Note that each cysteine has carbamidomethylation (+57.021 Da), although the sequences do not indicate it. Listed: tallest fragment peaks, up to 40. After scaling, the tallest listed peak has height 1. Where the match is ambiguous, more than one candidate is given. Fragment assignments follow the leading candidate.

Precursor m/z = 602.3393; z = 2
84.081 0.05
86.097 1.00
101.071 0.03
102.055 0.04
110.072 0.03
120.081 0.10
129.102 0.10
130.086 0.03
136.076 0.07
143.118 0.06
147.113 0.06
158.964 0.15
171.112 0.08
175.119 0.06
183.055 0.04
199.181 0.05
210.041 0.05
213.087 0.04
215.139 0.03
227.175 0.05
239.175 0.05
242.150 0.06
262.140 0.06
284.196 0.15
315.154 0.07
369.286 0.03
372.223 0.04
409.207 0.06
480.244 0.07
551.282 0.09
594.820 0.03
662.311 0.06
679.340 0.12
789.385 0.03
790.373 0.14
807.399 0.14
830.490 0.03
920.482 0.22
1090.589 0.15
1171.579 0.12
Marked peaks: 147.113 y1 +K | 262.140 y2 +D | 409.207 y3 +F | 480.244 y4 +A | 551.282 y5 +A | 679.340 y6 +Q | 807.399 y7 +Q | 920.482 y8 +L | 1090.589 y10 +GI | 171.112 b2 +IG | 284.196 b3 +I | 129.102 y1-H2O | 130.086 y1-NH3 | 662.311 y6-NH3 | 789.385 y7-H2O | 790.373 y7-NH3 | 143.118 a2 | 199.181 internal IL-CO | 227.175 internal IL | 242.150 internal LQ | 84.081 immonium K-NH3 | 86.097 immonium L/I | 101.071 immonium Q | 120.081 immonium F
Best hit: IGILQQAAFDK - almost certain
Elemental formula: C55H90N14O16; Calculated mass: 1202.6659 Da; Matched intensity: 77%; Cleavages seen: 10 of 10; Source protein: A-type ATP synthase subunit A (atpA, A0A2K5ANP5); Measured neutral mass: 1202.664 Da

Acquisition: Origin (species): Candidatus Nitrosocaldus cavascurensis. Experimental condition: material: cell membrane fraction; medium: freshwater medium with 1 mM ammonium chloride and 1 mM pyruvate; setting: bioreactor batch culture at 68 °C, pH 7.0; extract: n-dodecyl-beta-D-maltoside solubilized membrane proteins, blue-native PAGE gel bands. Protease used: trypsin. For these measurements the instrument was Q Exactive HF. Fragments with a clear isotope pattern were recalculated as singly charged ions.